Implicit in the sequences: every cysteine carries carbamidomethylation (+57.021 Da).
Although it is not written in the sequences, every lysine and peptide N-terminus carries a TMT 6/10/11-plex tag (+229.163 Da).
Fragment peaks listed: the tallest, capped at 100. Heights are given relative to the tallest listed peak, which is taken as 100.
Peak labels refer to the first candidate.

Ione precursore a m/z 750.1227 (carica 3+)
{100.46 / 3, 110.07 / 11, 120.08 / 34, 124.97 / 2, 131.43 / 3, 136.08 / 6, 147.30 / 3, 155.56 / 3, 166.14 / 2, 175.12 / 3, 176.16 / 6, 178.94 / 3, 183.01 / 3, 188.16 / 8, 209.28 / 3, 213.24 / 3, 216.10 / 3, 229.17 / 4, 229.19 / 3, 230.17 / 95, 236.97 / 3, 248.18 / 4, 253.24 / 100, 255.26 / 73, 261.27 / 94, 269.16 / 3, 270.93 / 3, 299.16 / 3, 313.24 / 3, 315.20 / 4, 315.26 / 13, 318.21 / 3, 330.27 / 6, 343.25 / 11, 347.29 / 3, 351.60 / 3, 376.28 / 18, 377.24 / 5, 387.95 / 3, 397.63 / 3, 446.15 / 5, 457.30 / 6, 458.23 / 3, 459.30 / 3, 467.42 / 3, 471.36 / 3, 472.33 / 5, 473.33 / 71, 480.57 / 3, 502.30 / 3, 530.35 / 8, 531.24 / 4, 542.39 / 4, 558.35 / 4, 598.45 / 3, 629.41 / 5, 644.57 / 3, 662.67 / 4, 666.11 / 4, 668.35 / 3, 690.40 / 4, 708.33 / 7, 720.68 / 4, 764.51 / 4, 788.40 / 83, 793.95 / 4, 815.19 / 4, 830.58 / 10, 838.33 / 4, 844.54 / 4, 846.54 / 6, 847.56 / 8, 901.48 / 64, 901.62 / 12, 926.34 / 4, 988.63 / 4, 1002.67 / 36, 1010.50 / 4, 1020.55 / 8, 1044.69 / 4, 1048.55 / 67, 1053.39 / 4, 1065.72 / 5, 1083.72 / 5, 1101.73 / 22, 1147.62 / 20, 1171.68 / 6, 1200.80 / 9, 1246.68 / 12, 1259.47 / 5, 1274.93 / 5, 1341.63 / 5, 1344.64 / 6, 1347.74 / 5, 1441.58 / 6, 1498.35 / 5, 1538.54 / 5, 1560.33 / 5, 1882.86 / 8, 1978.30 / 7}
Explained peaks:
m/z 376.28: y1 +K
m/z 473.33: y2 +P
m/z 830.58: y3 +K
m/z 901.62: y4 +A
m/z 1002.67: y5 +T
m/z 1101.73: y6 +V
m/z 1200.80: y7 +V
m/z 343.25: b1 +I
m/z 457.30: b2 +N
m/z 558.35: b3 +T
m/z 788.40: b5 +DD
m/z 901.48: b6 +L
m/z 1048.55: b7 +F
m/z 1147.62: b8 +V
m/z 1246.68: b9 +V
m/z 1347.74: b10 +T
m/z 1083.72: y6-H2O
m/z 315.26: a1
m/z 530.35: a3
m/z 1020.55: a7
m/z 216.10: NT internal
m/z 446.15: NTDD internal
m/z 459.30: LFVV internal
m/z 629.41: VTAK internal
m/z 120.08: immonium F
m/z 230.17: cleaved tag
Candidates, best first:
- INTDDLFVVTAKPK 0.99
Modifications: only the fixed ones; Formula: C95[13C]12H177N20[15N]3O28; Theoretical neutral mass: 2247.3447 Da; Intensity explained: 53%; Bonds covered: 12 of 13; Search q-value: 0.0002; Measured neutral mass: 2247.346 Da

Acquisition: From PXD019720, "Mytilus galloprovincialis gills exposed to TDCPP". The sample under study is from Mytilus galloprovincialis. Conditions of this sample: run type: fraction series; material: gills; mixed conditions: control, solvent control (acetone) and TDCPP 10 µg/L at 7 and 28 days; extract: high pH reversed-phase peptide fraction; fraction: fraction 7. Digest: trypsin. The mass spectrometer used for acquisition was LTQ Orbitrap Elite.